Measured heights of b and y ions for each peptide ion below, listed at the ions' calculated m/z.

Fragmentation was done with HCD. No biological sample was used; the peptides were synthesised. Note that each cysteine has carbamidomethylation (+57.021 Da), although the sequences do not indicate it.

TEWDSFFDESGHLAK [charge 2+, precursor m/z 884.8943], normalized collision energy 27
147.113	7	y1+
218.150	12	y2+
231.098	52	b2+
331.234	8	y3+
417.177	11	b3+
525.314	10	y5+
532.204	25	b4+
612.346	12	y6+
741.389	11	y7+
769.849	100	y13++
856.416	50	y8+
1003.484	76	y9+
1150.553	46	y10+
1237.585	63	y11+
1352.612	50	y12+
1538.691	23	y13+

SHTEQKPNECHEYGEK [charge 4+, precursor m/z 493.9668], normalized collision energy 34
147.113	24	y1+
167.092	6	y3++
225.098	100	b2+
276.155	3	y2+
326.146	14	b3+
333.177	20	y3+
351.165	3	b9+++
381.674	5	y6++
421.508	15	y10+++
450.195	5	b11+++
455.188	13	b4+
461.690	9	y7++
464.207	4	y11+++
493.209	8	b12+++
496.240	32	y4+
506.893	1	y12+++
526.211	4	y8++
547.563	2	b13+++
549.907	1	y13+++
566.571	4	b14+++
583.233	26	y9++
583.247	26	b5+
583.590	17	y14+++
606.259	4	b10++
609.585	5	b15+++
625.283	20	y5+
629.276	4	y15+++
631.759	65	y10++
674.789	8	b11++
695.806	11	y11++
711.342	3	b6+
739.310	5	b12++
759.836	3	y12++
762.342	10	y6+
824.357	2	y13++
849.352	1	b14++
922.372	6	y7+
1051.415	6	y8+
1165.458	7	y9+
1262.511	7	y10+

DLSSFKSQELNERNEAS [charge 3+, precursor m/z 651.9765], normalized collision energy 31
106.050	34	y1+
177.087	13	y2+
229.118	80	b2+
306.130	1	y3+
316.150	13	b3+
403.182	3	b4+
511.743	2	b9++
550.251	1	b5+
568.285	1	b10++
576.274	18	y5+
595.276	2	y10++
678.346	1	b6+
702.839	20	y12++
705.316	18	y6+
765.378	3	b7+
767.878	13	b13++
776.374	21	y13++
819.359	54	y7+
819.890	21	y14++
824.900	6	b14++
863.406	100	y15++
889.421	37	b15++
893.436	6	b8+
924.940	11	b16++
932.443	18	y8+
1022.479	16	b9+
1061.486	10	y9+
1189.544	6	y10+
1276.576	22	y11+
1404.671	2	y12+